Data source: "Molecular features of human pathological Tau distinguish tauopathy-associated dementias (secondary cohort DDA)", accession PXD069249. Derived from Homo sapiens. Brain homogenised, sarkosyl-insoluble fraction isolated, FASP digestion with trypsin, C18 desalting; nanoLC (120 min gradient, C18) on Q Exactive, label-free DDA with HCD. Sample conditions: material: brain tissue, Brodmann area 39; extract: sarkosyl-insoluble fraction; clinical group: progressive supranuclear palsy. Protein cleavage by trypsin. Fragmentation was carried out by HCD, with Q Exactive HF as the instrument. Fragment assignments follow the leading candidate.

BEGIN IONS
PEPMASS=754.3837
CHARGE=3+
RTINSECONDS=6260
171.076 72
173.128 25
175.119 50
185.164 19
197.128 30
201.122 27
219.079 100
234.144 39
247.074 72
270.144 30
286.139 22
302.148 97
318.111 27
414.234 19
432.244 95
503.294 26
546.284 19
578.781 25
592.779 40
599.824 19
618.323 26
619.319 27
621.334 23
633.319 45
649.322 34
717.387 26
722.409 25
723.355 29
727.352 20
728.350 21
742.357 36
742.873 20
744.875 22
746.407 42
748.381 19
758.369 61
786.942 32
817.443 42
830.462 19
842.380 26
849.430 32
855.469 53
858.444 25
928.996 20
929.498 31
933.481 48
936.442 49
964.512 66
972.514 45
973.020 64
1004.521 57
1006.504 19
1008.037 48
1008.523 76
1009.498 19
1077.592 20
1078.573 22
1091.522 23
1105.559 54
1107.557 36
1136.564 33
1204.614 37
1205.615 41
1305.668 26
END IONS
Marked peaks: 173.13 = int(LS-CO); 201.12 = int(LS); 219.08 = a(2); 234.14 = y(2); 247.07 = b(2); 286.14 = int(PTS); 318.11 = b(3); 414.23 = y(4)-H2O; 432.24 = y(4); 546.28 = y(5); 592.78 = b(10)++; 633.32 = y(6); 649.32 = b(11)++; 722.41 = y(13)++; 746.41 = y(7); 748.38 = p-H2O+++; 758.37 = b(13)++; 786.94 = y(14)++; 817.44 = y(8); 849.43 = b(15)-H2O++; 855.47 = y(15)++; 858.44 = b(15)++; 929.00 = y(16)++; 929.50 = y(16)++ isotope; 964.51 = y(9); 972.51 = y(17)++; 973.02 = y(17)++ isotope; 1008.04 = y(18)++; 1077.59 = y(10)
Best match: DMASFHERPIIFALSNPTSK [99%]
Modifications: none
Molecular formula: C101H157N27O30S
Calculated monoisotopic mass: 2260.1310 Da
Precursor error: -0.8 ppm
Explained intensity: 50%
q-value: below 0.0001
Protein match: NADP-dependent malic enzyme, mitochondrial (ME3, Q16798)
Organism: Homo sapiens
Precursor neutral mass: 2260.129 Da
Order not shown by the fragments: D1-M2, R8-I10, P17-T18, S19-K20